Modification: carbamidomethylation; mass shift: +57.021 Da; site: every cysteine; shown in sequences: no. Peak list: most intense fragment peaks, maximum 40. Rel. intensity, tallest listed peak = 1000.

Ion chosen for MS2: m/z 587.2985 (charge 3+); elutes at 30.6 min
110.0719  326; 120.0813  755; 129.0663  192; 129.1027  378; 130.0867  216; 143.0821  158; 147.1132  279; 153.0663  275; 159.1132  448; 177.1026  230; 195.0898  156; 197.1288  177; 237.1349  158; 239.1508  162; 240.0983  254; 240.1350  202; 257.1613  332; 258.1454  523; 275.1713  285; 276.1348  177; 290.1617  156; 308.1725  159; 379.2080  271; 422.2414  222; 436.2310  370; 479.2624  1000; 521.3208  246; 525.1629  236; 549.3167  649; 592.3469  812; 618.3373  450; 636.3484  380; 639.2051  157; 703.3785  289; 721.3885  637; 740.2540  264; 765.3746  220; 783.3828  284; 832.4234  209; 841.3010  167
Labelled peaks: {"110.0719": "immonium H", "120.0813": "immonium F", "129.1027": "y1-18", "130.0867": "y1-17", "143.0821": "b2", "147.1132": "y1", "195.0898": "internal-HG", "237.1349": "internal-VH", "240.1350": "y4^2", "257.1613": "y2-18", "258.1454": "y2-17", "275.1713": "y2", "276.1348": "internal-FQ", "308.1725": "internal-AVH", "379.2080": "b4", "422.2414": "y3", "436.2310": "b5", "479.2624": "y4", "521.3208": "a6", "549.3167": "b6", "592.3469": "y5", "618.3373": "b7-18", "636.3484": "b7", "703.3785": "y6-18", "721.3885": "y6", "765.3746": "b8-18", "783.3828": "b8", "832.4234": "y7-17"}
Candidates:
1) AAVHGLSM[Oxidation]QQEIGFQK (firm, 99%)
Monoisotopic mass: 1758.8723 Da
Matched intensity: 79%
Protein match: DNA polymerase epsilon catalytic subunit A (POLE, Q07864)
Taxon: Homo sapiens

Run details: Sample species: Homo sapiens. Protein cleavage by trypsin. Fragmentation | HCD.